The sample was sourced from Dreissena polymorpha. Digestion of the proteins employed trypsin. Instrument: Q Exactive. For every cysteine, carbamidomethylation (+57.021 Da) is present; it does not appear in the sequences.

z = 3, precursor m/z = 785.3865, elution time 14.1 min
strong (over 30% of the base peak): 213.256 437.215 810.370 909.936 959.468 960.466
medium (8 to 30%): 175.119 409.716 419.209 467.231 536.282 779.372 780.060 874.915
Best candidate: EVAHVAKPTSGQTDDNTTGNRR
Confidence: 90%
Modified residues: none; Formula: C94H156N34O37; Error: +0.3 ppm; Bond coverage: 6 of 21; Protein match: Inverted formin-2 (DPMN_113086, A0A9D4QQH9); Residues: 764-785; Species: Dreissena polymorpha; Order not shown by the fragments: E1-H4, A6-K7, P8-D14, N16-R21
Peak identities: 175.119 = y1 | 409.716 = y7²⁺ | 419.209 = b4-H2O | 437.215 = b4 | 467.231 = y8²⁺ | 536.282 = b5 | 779.372 = p-H2O³⁺ | 810.370 = y15²⁺ | 909.936 = y17²⁺ | 959.468 = y18²⁺